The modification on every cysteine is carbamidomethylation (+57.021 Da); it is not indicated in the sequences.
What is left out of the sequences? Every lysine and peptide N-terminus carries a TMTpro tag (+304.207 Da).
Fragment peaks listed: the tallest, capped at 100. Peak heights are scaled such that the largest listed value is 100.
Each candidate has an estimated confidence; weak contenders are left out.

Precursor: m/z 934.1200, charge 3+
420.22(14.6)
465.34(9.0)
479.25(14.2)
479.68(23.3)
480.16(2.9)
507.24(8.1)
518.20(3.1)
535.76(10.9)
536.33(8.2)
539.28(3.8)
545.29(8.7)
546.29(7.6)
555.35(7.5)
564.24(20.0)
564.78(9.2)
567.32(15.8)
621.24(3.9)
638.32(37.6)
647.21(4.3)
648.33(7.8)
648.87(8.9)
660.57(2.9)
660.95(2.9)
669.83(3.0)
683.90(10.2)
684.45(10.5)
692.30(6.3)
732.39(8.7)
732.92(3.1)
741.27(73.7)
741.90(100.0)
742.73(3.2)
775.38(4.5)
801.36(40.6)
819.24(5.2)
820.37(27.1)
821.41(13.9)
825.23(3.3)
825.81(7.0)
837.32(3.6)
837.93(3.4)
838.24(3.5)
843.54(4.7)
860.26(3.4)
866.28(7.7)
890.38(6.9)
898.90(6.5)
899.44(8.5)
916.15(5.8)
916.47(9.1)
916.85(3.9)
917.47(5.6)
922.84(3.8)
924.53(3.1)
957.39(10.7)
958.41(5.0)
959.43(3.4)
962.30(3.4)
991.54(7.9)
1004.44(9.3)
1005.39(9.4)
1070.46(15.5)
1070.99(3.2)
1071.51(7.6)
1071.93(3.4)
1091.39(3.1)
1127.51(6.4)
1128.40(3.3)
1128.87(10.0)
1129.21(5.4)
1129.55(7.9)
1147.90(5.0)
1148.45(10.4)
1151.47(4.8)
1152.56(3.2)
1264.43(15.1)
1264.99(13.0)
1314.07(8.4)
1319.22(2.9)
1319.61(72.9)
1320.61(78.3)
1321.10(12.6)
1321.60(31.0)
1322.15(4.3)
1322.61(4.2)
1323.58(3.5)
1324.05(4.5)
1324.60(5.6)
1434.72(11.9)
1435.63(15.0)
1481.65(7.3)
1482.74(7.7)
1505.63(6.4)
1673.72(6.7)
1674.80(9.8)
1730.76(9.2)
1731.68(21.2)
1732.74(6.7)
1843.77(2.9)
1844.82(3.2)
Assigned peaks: 479.68 -> b(6)^2, 507.24 -> b(2), 535.76 -> b(7)^2, 545.29 -> y(5), 564.24 -> b(8)^2, 621.24 -> b(3), 648.33 -> b(10)^2, 683.90 -> b(11)^2, 692.30 -> b(4), 732.39 -> b(12)-H2O^2, 741.27 -> b(12)^2, 820.37 -> b(5), 821.41 -> b(5) iso1, 837.32 -> y(17)^2, 860.26 -> y(8), 899.44 -> b(15)^2, 957.39 -> b(6), 958.41 -> b(6) iso1, 1004.44 -> y(10), 1070.46 -> b(7), 1070.99 -> b(19)^2, 1127.51 -> b(8), 1128.87 -> b(20)^2, 1151.47 -> y(11), 1152.56 -> y(11) iso1, 1264.43 -> b(23)^2, 1314.07 -> b(24)^2, 1319.61 -> y(13), 1434.72 -> y(14), 1481.65 -> b(12), 1482.74 -> b(12) iso1, 1505.63 -> y(15), 1673.72 -> y(17), 1730.76 -> y(18), 1843.77 -> y(19), 1844.82 -> y(19) iso1
Ranked matches:
#1 SDNAQHLGPAADPAFGSAEDAAEVR, 0.98
Modifications: only the fixed ones | Chemical formula: C112[13C]7H183N33[15N]2O43 | Monoisotopic mass: 2799.3385 Da | Precursor neutral mass: 2799.338 Da

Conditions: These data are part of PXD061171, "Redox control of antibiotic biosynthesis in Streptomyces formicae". This one is from Streptomyces formicae. Recorded for this sample: material: whole-cell biomass; medium: SFM agar; time: 5 days growth. Protease used: trypsin. The mass spectrometer used was Orbitrap Eclipse, with CID as the fragmentation method. The fragment scans are low resolution (about ±0.5 m/z).